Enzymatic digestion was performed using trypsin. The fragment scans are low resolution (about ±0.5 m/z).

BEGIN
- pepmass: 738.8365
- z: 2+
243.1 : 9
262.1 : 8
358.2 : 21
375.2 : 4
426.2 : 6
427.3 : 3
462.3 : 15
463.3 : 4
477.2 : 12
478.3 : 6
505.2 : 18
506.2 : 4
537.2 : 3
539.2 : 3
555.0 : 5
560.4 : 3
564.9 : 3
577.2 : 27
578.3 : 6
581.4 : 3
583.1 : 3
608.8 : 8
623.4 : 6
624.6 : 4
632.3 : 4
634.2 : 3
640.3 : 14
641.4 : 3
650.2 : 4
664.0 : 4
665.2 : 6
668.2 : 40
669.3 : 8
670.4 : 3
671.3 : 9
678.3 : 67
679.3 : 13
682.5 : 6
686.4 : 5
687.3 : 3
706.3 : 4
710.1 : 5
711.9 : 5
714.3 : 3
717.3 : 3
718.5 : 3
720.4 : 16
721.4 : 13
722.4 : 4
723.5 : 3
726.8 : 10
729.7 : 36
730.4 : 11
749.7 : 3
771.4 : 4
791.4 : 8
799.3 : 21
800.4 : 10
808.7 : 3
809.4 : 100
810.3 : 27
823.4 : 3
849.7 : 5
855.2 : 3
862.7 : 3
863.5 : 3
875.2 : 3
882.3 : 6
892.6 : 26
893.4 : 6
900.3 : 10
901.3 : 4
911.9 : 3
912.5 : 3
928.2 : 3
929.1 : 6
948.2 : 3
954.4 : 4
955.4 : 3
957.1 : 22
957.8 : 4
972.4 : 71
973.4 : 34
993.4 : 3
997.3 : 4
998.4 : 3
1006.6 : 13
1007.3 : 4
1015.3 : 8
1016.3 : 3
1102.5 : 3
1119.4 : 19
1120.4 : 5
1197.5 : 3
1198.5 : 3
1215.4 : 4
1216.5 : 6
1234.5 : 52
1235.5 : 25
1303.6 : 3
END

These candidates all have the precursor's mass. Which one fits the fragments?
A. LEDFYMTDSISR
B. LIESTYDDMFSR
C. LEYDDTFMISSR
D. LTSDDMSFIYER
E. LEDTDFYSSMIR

Answer: A

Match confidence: confident, 99%
Fragment annotation: 809.4 -> y7, 972.4 -> y8, 678.3 -> y6, 1234.5 -> y10, 668.2 -> b5, 729.7 -> parent-H2O 2+, 973.4 -> y8 13C, 577.2 -> y5, 810.3 -> y7 13C, 1235.5 -> y10 13C, 799.3 -> b6, 358.2 -> b3 or y3-NH3, 1119.4 -> y9, 505.2 -> b4, 462.3 -> y4, 640.3 -> a5, 679.3 -> y6 13C, 477.2 -> a4, 800.4 -> b6 13C, 900.3 -> b7, 243.1 -> b2, 669.3 -> b5 13C, 262.1 -> y2, 1015.3 -> b8, 882.3 -> b7-H2O, 578.3 -> y5 13C, 1216.5 -> y10-H2O, 1120.4 -> y9 13C, 375.2 -> y3, 901.3 -> b7 13C, 1215.4 -> b10, 997.3 -> b8-H2O, 650.2 -> b5-H2O, 506.2 -> b4 13C, 463.3 -> y4 13C, 954.4 -> y8-H2O, 1016.3 -> b8 13C, 1197.5 -> b10-H2O, 998.4 -> b8-H2O 13C